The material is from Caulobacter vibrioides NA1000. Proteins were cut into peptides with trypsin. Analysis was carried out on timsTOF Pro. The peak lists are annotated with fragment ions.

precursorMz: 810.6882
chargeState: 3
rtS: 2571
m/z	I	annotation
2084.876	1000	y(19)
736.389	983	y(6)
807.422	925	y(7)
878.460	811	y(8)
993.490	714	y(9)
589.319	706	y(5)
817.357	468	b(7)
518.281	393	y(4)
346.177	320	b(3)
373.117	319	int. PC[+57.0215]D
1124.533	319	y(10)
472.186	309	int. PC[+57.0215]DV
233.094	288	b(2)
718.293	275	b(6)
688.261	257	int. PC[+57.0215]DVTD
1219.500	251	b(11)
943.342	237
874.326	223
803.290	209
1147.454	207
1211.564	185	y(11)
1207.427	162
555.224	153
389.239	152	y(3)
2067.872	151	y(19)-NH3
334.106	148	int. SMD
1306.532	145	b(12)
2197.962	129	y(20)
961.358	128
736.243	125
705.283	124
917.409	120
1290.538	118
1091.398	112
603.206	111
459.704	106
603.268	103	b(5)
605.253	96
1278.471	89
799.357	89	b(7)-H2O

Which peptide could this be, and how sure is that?
TMIPC[+57.0215]DVTDDASMDAAFAEIEK, probability 0.99

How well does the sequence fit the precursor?
Theoretical m/z 810.6885; mass error -0.4 ppm.

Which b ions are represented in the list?
b2, b3, b5, b6, b7, b11 and b12.